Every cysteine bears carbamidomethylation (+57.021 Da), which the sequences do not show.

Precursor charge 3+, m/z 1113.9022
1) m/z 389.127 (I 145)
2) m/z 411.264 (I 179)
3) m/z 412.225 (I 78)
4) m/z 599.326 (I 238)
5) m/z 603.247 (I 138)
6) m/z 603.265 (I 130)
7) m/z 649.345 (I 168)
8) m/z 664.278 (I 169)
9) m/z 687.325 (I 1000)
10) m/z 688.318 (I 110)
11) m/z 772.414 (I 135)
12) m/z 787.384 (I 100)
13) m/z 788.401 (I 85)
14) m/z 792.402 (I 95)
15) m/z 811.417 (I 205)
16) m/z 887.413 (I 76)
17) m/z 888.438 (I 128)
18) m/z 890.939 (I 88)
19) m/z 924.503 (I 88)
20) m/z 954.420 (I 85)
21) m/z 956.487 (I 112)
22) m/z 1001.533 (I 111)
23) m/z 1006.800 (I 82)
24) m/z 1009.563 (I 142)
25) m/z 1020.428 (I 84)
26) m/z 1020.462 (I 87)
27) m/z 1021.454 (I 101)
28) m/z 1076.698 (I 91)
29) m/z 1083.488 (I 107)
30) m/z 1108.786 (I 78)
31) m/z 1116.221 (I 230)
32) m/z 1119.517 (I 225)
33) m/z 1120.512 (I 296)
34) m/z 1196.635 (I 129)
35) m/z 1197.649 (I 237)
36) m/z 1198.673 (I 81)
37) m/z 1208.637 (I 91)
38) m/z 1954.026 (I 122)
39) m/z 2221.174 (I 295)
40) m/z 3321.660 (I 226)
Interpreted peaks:
649.35,y11^2
664.28,b6
687.33,y5
890.94,y16-18^2
1196.64,y10
Potential peptides:
* SGTTWMQEIVPLVVSEGDLTPVLTVPNWDR: weak, 60%

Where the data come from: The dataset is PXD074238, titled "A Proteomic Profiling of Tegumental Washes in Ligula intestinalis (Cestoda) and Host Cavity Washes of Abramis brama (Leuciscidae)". Sample conditions: extract: PBS wash with protease inhibitors. Cleaved with trypsin. Note that the instrument was timsTOF Pro.